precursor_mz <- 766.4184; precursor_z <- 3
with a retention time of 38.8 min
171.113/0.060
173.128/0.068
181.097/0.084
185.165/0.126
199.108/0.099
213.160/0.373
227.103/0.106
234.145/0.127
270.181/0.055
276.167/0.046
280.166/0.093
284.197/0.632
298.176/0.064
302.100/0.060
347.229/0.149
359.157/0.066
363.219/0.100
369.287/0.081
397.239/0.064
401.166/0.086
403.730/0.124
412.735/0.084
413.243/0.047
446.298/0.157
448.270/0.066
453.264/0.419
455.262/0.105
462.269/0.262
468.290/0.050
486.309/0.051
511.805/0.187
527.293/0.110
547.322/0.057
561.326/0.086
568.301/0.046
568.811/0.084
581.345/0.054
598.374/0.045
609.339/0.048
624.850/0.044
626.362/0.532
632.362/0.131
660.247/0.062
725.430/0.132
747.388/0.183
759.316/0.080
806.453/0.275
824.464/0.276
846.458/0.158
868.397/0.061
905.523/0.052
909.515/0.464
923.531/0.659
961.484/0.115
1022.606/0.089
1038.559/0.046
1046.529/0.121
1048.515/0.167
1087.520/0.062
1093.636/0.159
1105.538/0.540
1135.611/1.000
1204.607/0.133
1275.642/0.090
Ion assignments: 171.113 is internal-VA; 181.097 is internal-PT-H2O; 185.165 is internal-VL-CO; 199.108 is internal-PT; 213.160 is internal-VL; 234.145 is y2; 270.181 is internal-VVA; 280.166 is internal-VPT-H2O; 298.176 is internal-VPT; 302.100 is internal-DAD; 347.229 is y3; 359.157 is internal-VGSD; 401.166 is internal-DVDA; 403.730 is b7-H2O²⁺; 412.735 is b7²⁺; 446.298 is y4; 453.264 is b8-H2O²⁺; 462.269 is b8²⁺; 511.805 is b9²⁺; 527.293 is b4; 547.322 is b10²⁺; 561.326 is y5; 609.339 is b5-NH3; 626.362 is b5; 632.362 is y6; 747.388 is y7; 806.453 is b7-H2O; 824.464 is b7; 846.458 is y8; 905.523 is b8-H2O; 923.531 is b8; 961.484 is y9; 1022.606 is b9; 1048.515 is y10; 1087.520 is y11-H2O; 1093.636 is b10; 1105.538 is y11; 1204.607 is y12; 1275.642 is y13
Top candidate: (cam)-KQNVVPTVVAVGSDVDADVLSK
Match probability: 70%
Lower-ranked matches: n/a
Observed mass: 2296.233 Da

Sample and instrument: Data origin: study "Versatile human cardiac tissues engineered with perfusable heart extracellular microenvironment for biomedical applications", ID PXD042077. Derived from Sus scrofa domesticus. Sample details: material: decellularized heart extracellular matrix hydrogel. The digesting enzyme was trypsin. These are HCD spectra acquired on Q Exactive HF.